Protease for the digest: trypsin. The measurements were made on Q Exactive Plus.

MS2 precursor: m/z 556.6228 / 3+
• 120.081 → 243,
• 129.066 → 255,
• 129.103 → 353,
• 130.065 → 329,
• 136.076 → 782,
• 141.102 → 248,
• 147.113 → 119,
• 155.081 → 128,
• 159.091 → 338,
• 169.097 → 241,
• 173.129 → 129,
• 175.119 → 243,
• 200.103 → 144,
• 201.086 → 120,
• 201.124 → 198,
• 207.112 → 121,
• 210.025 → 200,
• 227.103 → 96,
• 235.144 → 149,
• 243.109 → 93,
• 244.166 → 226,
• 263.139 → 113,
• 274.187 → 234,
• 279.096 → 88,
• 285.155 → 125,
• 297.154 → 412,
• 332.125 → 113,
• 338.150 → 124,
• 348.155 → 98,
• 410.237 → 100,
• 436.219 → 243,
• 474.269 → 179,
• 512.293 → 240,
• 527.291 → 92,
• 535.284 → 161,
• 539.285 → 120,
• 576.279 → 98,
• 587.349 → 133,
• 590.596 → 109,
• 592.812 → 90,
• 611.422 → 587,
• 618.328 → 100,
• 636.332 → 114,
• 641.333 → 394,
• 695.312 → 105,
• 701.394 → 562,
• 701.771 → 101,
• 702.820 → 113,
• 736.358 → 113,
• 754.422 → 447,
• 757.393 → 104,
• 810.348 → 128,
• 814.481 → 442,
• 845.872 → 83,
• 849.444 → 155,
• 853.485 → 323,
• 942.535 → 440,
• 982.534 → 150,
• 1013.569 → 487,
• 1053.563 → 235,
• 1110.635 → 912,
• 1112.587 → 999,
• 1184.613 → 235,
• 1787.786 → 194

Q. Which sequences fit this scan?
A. GAANGLMAEVLESHIR (99%)

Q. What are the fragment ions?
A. {"b2": 129.066, "y1": 175.119, "b3": 200.103, "y4": 512.293, "y9++": 527.291, "y10++": 592.812, "y5": 641.333, "y6": 754.422, "y7": 853.485, "y8": 982.534, "y9": 1053.563, "y10": 1184.613}

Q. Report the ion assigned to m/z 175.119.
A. Assignment for m/z 175.119: y1, i.e. the last residue (R), charge 1+.

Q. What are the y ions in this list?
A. y1, y4, y5, y6, y7, y8, y9 and y10.

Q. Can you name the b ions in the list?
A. b2 and b3.